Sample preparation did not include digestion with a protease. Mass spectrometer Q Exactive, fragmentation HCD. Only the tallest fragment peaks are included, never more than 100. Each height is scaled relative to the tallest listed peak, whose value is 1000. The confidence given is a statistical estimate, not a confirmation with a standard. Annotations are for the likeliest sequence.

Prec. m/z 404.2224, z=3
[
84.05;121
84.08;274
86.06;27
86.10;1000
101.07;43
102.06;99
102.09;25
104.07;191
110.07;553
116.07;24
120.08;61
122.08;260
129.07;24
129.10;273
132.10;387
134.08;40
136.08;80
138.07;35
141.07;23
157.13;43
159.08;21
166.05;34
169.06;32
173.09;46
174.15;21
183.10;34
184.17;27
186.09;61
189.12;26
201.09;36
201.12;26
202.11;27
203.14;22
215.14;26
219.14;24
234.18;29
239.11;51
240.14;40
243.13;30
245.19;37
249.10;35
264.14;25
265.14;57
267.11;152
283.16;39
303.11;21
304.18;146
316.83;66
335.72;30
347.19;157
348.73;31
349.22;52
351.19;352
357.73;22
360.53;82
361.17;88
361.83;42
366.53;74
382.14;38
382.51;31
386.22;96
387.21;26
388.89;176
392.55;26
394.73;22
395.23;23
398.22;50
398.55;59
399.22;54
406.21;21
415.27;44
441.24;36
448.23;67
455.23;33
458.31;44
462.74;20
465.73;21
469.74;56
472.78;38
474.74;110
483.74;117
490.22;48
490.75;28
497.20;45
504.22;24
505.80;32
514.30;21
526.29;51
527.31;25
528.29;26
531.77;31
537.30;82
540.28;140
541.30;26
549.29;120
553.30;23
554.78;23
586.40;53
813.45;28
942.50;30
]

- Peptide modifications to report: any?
  No, nothing to report.

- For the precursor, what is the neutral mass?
  1209.645 Da, i.e. (m/z − 1.00728) × 3.

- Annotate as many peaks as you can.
  Imm-E-H2O = 84.05, Imm-K-NH3 = 84.08, Imm-L/I = 86.10, Imm-Q = 101.07, Imm-E = 102.06, Imm-H = 110.07, y1 = 132.10, y2 = 189.12, a2 = 239.11, b2 = 267.11, y6-NH3++ = 349.22, y6++ = 357.73, parent-H2O+++ = 398.22, parent-NH3+++ = 398.55, b7++ = 455.23, y4 = 458.31, y8++ = 472.78, b4 = 497.20, y9-H2O++ = 528.29, b9-NH3++ = 531.77, y9++ = 537.30, b9++ = 540.28, y5 = 586.40

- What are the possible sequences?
  HETEQKRLGL
Probability: 0.99

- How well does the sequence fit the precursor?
  Calculated m/z: 404.2228; error: -1.0 ppm.

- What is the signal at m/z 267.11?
  The identity of the m/z 267.11 peak is b2: the first 2 residues (HE), charge 1+.